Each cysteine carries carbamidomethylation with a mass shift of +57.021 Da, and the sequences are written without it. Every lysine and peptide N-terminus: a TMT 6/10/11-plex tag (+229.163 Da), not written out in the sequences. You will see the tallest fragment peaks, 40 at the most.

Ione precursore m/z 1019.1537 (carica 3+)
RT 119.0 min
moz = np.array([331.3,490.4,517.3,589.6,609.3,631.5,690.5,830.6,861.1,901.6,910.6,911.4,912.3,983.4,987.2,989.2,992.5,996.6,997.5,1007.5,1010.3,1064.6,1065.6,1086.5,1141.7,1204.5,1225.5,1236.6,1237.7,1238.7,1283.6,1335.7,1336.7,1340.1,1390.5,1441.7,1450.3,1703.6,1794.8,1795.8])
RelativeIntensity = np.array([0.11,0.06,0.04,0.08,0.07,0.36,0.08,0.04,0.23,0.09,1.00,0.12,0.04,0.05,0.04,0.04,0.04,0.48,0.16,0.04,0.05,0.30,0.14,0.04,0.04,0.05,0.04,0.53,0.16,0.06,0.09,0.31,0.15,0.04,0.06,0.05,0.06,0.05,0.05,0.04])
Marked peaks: 331.3 y2 | 490.4 b2 | 517.3 y4 | 589.6 b3 | 631.5 y11^2 | 690.5 b4 | 830.6 b6-H2O | 861.1 y15^2 | 901.6 y16-H2O^2 | 910.6 y16^2 | 996.6 y18^2 | 1064.6 b8 | 1065.6 b8 13C | 1236.6 b10 | 1237.7 b10 13C | 1283.6 y24^2 | 1335.7 b11 | 1336.7 b11 13C | 1340.1 y25^2 | 1441.7 b25^2 | 1794.8 b15 | 1795.8 b15 13C
Hits:
#1 FLVTSATN(deam)GDVPCSDTTGIQEDADRR (0.90)
Mass error: -0.3 ppm | Intensity explained: 81% | Bond coverage: 11 of 25 | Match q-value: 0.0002 | From protein: Kinase D-interacting substrate of 220 kDa (KIDINS220, Q9ULH0) | Protein's organism: Homo sapiens | Neutral mass: 3054.439 Da

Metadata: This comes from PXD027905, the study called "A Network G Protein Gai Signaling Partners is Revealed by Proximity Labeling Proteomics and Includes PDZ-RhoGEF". The sample derives from Homo sapiens. Digestion enzyme: trypsin. The fragmentation method was CID, and the measurements were made on Orbitrap Fusion. Fragment tolerance: 0.5 m/z.